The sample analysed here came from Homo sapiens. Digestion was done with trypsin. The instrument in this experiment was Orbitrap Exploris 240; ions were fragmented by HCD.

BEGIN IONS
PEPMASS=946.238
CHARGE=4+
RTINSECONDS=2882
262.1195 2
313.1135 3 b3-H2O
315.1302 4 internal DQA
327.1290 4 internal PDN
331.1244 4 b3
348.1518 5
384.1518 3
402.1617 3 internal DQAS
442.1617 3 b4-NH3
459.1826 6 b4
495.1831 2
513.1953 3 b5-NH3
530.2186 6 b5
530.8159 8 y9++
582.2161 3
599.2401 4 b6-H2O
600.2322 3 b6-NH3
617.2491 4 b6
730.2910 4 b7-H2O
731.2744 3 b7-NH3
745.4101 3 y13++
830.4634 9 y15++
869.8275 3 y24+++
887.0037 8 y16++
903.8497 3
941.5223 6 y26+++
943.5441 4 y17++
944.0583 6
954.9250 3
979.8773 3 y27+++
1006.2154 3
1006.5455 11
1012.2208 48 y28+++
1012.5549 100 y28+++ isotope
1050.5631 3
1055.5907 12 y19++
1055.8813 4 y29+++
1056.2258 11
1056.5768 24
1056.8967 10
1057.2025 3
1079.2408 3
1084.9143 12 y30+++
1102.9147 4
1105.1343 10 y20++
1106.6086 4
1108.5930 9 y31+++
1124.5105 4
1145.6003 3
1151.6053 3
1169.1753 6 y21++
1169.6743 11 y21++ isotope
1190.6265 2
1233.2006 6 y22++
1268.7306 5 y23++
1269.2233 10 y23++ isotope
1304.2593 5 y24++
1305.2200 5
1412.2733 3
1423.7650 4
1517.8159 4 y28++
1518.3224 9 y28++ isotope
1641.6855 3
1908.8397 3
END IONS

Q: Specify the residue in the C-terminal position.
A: R (arginine).

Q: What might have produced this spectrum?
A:
  NTDQASMPDNTAAQKVSHLLGINVTDFTRGILTPR	99%

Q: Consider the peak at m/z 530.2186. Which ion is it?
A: At m/z 530.2186: b5, corresponding to the first 5 residues (NTDQA), charge 1+.

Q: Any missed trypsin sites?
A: It contains 2, located after K15 and R29.

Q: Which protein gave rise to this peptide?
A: Myosin-9 (MYH9, P35579), residues 359 to 393.